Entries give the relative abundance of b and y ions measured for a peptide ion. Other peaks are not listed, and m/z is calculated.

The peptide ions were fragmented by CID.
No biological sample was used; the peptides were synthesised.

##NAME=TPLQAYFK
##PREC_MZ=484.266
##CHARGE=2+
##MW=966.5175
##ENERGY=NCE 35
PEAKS
[147.113,0.02] [y1]
[199.108,0.07] [b2]
[294.181,0.10] [y2]
[312.192,0.07] [b3]
[328.674,0.01] [y5^2+]
[385.216,0.16] [y6^2+]
[433.742,1.00] [y7^2+]
[440.250,0.06] [b4]
[457.245,0.07] [y3]
[511.287,0.03] [b5]
[528.282,0.19] [y4]
[656.340,0.25] [y5]
[674.351,0.04] [b6]
[769.424,0.33] [y6]
[821.419,0.05] [b7]
[866.477,0.05] [y7]

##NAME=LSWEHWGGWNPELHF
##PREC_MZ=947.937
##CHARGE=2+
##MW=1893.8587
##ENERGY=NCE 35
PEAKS
[303.145,0.13] [y2]
[387.203,0.02] [b3]
[416.229,0.10] [y3]
[477.217,0.06] [b8^2+]
[500.238,0.02] [y8^2+]
[516.245,0.03] [b4]
[528.749,0.01] [y9^2+]
[545.272,0.03] [y4]
[570.257,0.01] [b9^2+]
[627.278,0.01] [b10^2+]
[642.325,0.52] [y5]
[653.304,0.20] [b5]
[675.804,0.01] [b11^2+]
[690.318,0.19] [y11^2+]
[740.326,0.04] [b12^2+]
[754.839,0.07] [y12^2+]
[756.367,0.26] [y6]
[796.868,0.04] [b13^2+]
[839.383,0.56] [b6]
[847.879,0.30] [y13^2+]
[865.397,1.00] [b14^2+]
[891.395,0.16] [y14^2+]
[896.405,0.22] [b7]
[942.447,0.01] [y7]
[953.426,0.02] [b8]
[999.468,0.19] [y8]
[1056.490,0.81] [y9]
[1139.506,0.31] [b9]
[1242.569,0.57] [y10]
[1253.549,0.66] [b10]
[1350.601,0.02] [b11]
[1379.628,0.27] [y11]
[1479.644,0.22] [b12]
[1508.671,0.04] [y12]
[1592.728,0.53] [b13]
[1694.750,0.01] [y13]

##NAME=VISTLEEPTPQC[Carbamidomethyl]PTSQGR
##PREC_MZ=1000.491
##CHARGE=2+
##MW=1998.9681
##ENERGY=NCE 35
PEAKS
[360.199,0.01] [y3]
[401.239,0.01] [b4]
[447.231,0.01] [y4]
[514.324,0.03] [b5]
[515.740,0.01] [y9^2+]
[643.366,0.08] [b6]
[645.331,0.18] [y6]
[679.312,0.01] [y12^2+]
[743.833,0.02] [y13^2+]
[772.409,0.21] [b7]
[800.375,0.02] [y14^2+]
[805.362,0.16] [y7]
[850.899,0.04] [y15^2+]
[869.461,0.03] [b8]
[894.415,0.11] [y16^2+]
[970.509,0.25] [b9]
[1030.474,0.64] [y9]
[1131.521,0.04] [y10]
[1195.620,0.14] [b11]
[1228.574,1.00] [y11]
[1355.651,0.10] [b12]
[1357.616,0.28] [y12]
[1599.743,0.02] [y14]
[1768.842,0.02] [b16]
[1787.823,0.01] [y16]
[1825.864,0.02] [b17]

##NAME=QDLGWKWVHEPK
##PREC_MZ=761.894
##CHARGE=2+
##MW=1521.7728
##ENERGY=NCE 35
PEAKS
[244.093,0.15] [b2]
[244.166,0.15] [y2]
[357.177,0.04] [b3]
[373.208,0.03] [y3]
[398.211,0.01] [y6^2+]
[414.198,0.01] [b4]
[462.259,0.01] [y7^2+]
[507.264,0.01] [b8^2+]
[510.267,0.08] [y4]
[555.298,0.05] [y8^2+]
[583.809,0.10] [y9^2+]
[600.278,0.04] [b5]
[609.336,0.07] [y5]
[640.315,1.00] [b10^2+]
[640.351,1.00] [y10^2+]
[688.841,0.07] [b11^2+]
[697.864,0.13] [y11^2+]
[728.373,0.04] [b6]
[795.415,0.19] [y6]
[914.452,0.01] [b7]
[923.510,0.15] [y7]
[1013.520,0.05] [b8]
[1109.589,0.04] [y8]
[1150.579,0.06] [b9]
[1166.611,0.07] [y9]
[1279.622,0.26] [b10]
[1279.695,0.26] [y10]
[1376.675,0.01] [b11]
[1394.722,0.01] [y11]

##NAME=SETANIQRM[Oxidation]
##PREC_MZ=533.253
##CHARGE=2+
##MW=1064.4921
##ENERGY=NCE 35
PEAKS
[166.053,0.08] [y1]
[217.082,0.17] [b2]
[282.152,0.01] [y4^2+]
[318.130,0.11] [b3]
[322.154,0.49] [y2]
[339.174,0.02] [y5^2+]
[389.167,0.05] [b4]
[425.216,0.52] [y7^2+]
[450.213,1.00] [y3]
[489.737,0.02] [y8^2+]
[503.210,0.11] [b5]
[563.297,0.29] [y4]
[616.294,0.26] [b6]
[677.340,0.42] [y5]
[744.352,0.14] [b7]
[748.377,0.20] [y6]
[849.425,0.31] [y7]
[900.453,0.26] [b8]

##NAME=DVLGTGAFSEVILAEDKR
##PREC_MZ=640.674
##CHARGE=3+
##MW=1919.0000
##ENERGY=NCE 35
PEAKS
[215.103,0.08] [b2]
[274.145,0.01] [y4^2+]
[303.214,0.01] [y2]
[328.187,0.04] [b3]
[366.206,0.01] [y6^2+]
[385.208,0.01] [b4]
[418.241,0.01] [y3]
[472.282,0.01] [y8^2+]
[486.256,0.03] [b5]
[536.803,0.01] [y9^2+]
[543.277,0.01] [b6]
[547.283,0.01] [y4]
[580.320,0.01] [y10^2+]
[614.314,0.01] [b7]
[618.321,0.01] [y5]
[653.854,0.02] [y11^2+]
[689.372,0.02] [y12^2+]
[717.883,0.08] [y13^2+]
[731.405,0.01] [y6]
[761.383,0.01] [b8]
[768.407,0.05] [y14^2+]
[796.918,0.29] [y15^2+]
[844.489,0.29] [y7]
[848.415,0.01] [b9]
[853.460,1.00] [y16^2+]
[873.451,0.01] [b17^2+]
[943.557,0.01] [y8]
[977.457,0.01] [b10]
[1072.600,0.01] [y9]
[1076.526,0.01] [b11]
[1159.632,0.01] [y10]
[1189.610,0.01] [b12]
[1302.694,0.01] [b13]
[1373.731,0.01] [b14]

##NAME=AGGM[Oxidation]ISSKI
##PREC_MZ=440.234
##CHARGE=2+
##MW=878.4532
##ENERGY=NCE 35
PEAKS
[129.066,0.12] [b2]
[132.102,0.12] [y1]
[186.087,0.06] [b3]
[260.197,0.20] [y2]
[274.176,0.01] [y5^2+]
[333.123,0.39] [b4]
[347.229,0.34] [y3]
[374.687,0.57] [b8^2+]
[376.205,0.28] [y7^2+]
[404.715,0.16] [y8^2+]
[434.261,0.69] [y4]
[446.207,0.26] [b5]
[533.239,0.20] [b6]
[547.345,0.47] [y5]
[620.271,0.24] [b7]
[694.380,0.06] [y6]
[748.366,1.00] [b8]
[751.402,0.22] [y7]
[808.423,0.12] [y8]

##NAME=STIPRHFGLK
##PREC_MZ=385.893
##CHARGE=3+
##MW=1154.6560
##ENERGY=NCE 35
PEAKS
[147.113,0.03] [y1]
[159.113,0.01] [y3^2+]
[189.087,0.11] [b2]
[232.647,0.01] [y4^2+]
[260.197,0.02] [y2]
[278.166,0.01] [b5^2+]
[301.176,0.03] [y5^2+]
[302.171,0.02] [b3]
[317.218,0.04] [y3]
[346.696,0.04] [b6^2+]
[379.227,0.30] [y6^2+]
[420.230,0.02] [b7^2+]
[427.753,0.65] [y7^2+]
[448.741,0.02] [b8^2+]
[464.287,0.05] [y4]
[484.295,1.00] [y8^2+]
[505.283,0.09] [b9^2+]
[534.819,0.13] [y9^2+]
[555.325,0.01] [b5]
[601.346,0.02] [y5]
[692.384,0.01] [b6]
[757.447,0.01] [y6]
[839.452,0.01] [b7]
[854.500,0.01] [y7]

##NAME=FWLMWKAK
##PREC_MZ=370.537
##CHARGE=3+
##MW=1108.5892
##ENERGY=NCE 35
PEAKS
[147.113,0.03] [y1]
[173.626,0.01] [y3^2+]
[218.150,0.05] [y2]
[266.666,0.04] [y4^2+]
[332.186,0.12] [y5^2+]
[334.155,0.41] [b2]
[346.245,0.06] [y3]
[388.728,0.92] [y6^2+]
[447.239,0.08] [b3]
[481.768,1.00] [y7^2+]
[482.249,0.56] [b7^2+]
[532.324,0.42] [y4]
[578.280,0.02] [b4]
[663.365,0.19] [y5]
[764.359,0.01] [b5]
[776.449,0.02] [y6]
[892.454,0.01] [b6]

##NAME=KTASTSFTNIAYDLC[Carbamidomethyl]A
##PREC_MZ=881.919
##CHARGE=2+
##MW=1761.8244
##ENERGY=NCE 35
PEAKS
[250.086,0.07] [y2]
[301.187,0.02] [b3]
[363.170,0.10] [y3]
[388.219,0.03] [b4]
[478.197,0.12] [y4]
[489.267,0.05] [b5]
[526.275,0.01] [b10^2+]
[561.793,0.01] [b11^2+]
[576.299,0.09] [b6]
[641.260,0.29] [y5]
[643.325,0.03] [b12^2+]
[700.838,0.16] [b13^2+]
[712.297,0.51] [y6]
[723.367,0.19] [b7]
[757.380,0.26] [b14^2+]
[824.415,0.15] [b8]
[825.381,0.19] [y7]
[837.396,0.79] [b15^2+]
[938.458,0.16] [b9]
[939.424,0.13] [y8]
[1040.472,0.16] [y9]
[1051.542,1.00] [b10]
[1122.579,0.60] [b11]
[1187.540,0.06] [y10]
[1274.572,0.06] [y11]
[1285.642,0.56] [b12]
[1375.620,0.03] [y12]
[1400.669,0.22] [b13]
[1462.652,0.04] [y13]
[1513.753,0.67] [b14]
[1533.689,0.02] [y14]

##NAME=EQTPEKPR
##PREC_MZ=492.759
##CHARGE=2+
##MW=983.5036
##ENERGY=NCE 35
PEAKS
[175.119,0.09] [y1]
[258.108,0.23] [b2]
[272.172,0.35] [y2]
[313.685,0.14] [y5^2+]
[357.177,0.11] [b6^2+]
[359.156,0.25] [b3]
[364.208,0.14] [y6^2+]
[400.267,0.13] [y3]
[428.238,0.19] [y7^2+]
[529.309,0.04] [y4]
[585.251,0.17] [b5]
[626.362,1.00] [y5]
[713.346,0.03] [b6]
[727.410,0.44] [y6]
[855.468,0.20] [y7]

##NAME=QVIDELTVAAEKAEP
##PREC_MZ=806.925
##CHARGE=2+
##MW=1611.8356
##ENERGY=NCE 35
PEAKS
[228.134,0.01] [b2]
[245.113,0.01] [y2]
[316.150,0.01] [y3]
[341.218,0.01] [b3]
[358.185,0.01] [y7^2+]
[444.245,0.02] [y4]
[456.245,0.01] [b4]
[458.243,0.02] [y9^2+]
[514.785,0.01] [y10^2+]
[573.288,0.03] [y5]
[579.306,0.07] [y11^2+]
[585.288,0.02] [b5]
[636.820,0.01] [y12^2+]
[644.325,0.03] [y6]
[649.354,0.03] [b12^2+]
[684.872,0.10] [b13^2+]
[693.362,0.28] [y13^2+]
[698.372,0.07] [b6]
[715.362,0.09] [y7]
[749.393,1.00] [b14^2+]
[799.420,0.02] [b7]
[814.430,0.01] [y8]
[898.488,0.05] [b8]
[915.478,0.03] [y9]
[969.525,0.03] [b9]
[1028.562,0.01] [y10]
[1040.562,0.02] [b10]
[1157.605,0.02] [y11]
[1169.605,0.02] [b11]
[1272.632,0.01] [y12]
[1297.700,0.01] [b12]
[1368.737,0.05] [b13]
[1385.716,0.01] [y13]
[1484.784,0.01] [y14]
[1497.780,0.11] [b14]